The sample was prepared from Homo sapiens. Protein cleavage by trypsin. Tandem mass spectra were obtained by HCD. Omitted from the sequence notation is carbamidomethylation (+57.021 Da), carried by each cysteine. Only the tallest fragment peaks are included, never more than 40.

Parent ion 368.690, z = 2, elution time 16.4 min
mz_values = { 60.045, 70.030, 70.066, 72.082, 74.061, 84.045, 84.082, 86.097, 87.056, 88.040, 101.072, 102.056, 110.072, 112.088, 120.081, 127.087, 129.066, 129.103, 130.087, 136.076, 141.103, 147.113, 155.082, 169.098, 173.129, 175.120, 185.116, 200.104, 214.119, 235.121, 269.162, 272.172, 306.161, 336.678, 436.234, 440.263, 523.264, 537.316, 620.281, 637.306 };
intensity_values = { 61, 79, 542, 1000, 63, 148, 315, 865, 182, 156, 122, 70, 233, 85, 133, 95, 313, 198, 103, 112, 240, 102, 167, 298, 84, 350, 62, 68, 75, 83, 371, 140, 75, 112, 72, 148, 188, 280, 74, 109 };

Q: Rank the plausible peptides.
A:
- VNSGFGR (prob. 98%)

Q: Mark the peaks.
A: 175.120 -> y1 +R | 436.234 -> y4 +GFG | 523.264 -> y5 +S | 637.306 -> y6 +N | 214.119 -> b2 +VN | 620.281 -> y6-NH3 | 60.045 -> Imm-S | 72.082 -> Imm-V | 87.056 -> Imm-N | 112.088 -> Imm-R-NH3 | 120.081 -> Imm-F

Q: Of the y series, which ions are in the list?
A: y1, y4, y5 and y6.

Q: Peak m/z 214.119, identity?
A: At m/z 214.119: b2, corresponding to the first 2 residues (VN), charge 1+.

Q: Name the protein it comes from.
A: Heat shock 70 kDa protein 13 (HSPA13, P48723), residues 341 to 347.

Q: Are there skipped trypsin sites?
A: No missed sites.